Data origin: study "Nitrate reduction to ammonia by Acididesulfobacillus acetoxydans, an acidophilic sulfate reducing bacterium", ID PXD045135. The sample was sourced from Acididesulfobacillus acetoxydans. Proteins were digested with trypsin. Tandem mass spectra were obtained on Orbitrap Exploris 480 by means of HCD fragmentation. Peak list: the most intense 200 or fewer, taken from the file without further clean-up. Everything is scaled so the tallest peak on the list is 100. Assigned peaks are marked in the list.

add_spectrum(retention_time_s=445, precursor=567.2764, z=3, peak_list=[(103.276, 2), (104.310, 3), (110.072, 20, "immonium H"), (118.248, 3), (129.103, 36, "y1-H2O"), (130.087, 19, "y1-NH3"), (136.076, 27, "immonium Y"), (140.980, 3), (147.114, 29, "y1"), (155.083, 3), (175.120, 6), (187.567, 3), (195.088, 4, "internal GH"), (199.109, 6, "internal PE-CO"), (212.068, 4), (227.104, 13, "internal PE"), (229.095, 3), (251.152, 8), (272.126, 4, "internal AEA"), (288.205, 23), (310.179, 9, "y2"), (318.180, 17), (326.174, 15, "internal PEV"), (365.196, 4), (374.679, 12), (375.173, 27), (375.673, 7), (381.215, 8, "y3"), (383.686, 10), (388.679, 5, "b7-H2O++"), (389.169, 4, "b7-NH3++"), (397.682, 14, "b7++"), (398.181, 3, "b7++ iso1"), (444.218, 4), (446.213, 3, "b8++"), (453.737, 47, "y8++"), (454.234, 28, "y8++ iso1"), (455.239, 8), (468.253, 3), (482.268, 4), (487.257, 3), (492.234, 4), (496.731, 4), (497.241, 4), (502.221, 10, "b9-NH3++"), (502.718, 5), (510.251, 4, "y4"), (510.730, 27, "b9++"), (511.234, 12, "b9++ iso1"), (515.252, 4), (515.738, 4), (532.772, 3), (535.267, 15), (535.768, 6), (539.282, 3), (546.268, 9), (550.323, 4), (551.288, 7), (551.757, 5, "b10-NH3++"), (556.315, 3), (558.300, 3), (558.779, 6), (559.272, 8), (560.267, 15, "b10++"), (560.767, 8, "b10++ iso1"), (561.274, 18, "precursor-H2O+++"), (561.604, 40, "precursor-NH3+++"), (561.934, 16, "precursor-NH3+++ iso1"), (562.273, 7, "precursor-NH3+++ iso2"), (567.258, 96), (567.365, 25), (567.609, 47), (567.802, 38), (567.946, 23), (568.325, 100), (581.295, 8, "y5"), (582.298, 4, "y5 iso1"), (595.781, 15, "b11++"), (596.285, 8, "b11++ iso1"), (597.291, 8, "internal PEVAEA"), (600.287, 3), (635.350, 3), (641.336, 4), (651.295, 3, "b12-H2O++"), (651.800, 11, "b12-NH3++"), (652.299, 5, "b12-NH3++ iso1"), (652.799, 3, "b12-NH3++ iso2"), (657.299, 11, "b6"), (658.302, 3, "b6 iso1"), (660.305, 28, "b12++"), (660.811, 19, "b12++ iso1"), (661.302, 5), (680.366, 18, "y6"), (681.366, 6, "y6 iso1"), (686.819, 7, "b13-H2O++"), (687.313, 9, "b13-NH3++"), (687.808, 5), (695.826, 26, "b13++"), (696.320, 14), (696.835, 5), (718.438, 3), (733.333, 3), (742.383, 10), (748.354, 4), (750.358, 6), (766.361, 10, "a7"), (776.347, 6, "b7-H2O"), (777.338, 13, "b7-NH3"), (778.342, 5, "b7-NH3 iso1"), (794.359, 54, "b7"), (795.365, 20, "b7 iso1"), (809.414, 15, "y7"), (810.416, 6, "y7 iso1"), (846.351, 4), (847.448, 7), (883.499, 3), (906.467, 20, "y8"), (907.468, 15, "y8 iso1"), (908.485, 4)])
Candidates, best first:
1. QADREGHPEVAEAYK [near certain]
Elemental formula: C72H110N22O26 | Bonds covered: 9 of 14 | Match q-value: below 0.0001 | Protein: Ferritin- like diiron domain protein (DEACI_0288, A0A8S0WDX7) | Position in protein: 82-96 | Protein's organism: Acididesulfobacillus acetoxydans | Measured neutral mass: 1698.807 Da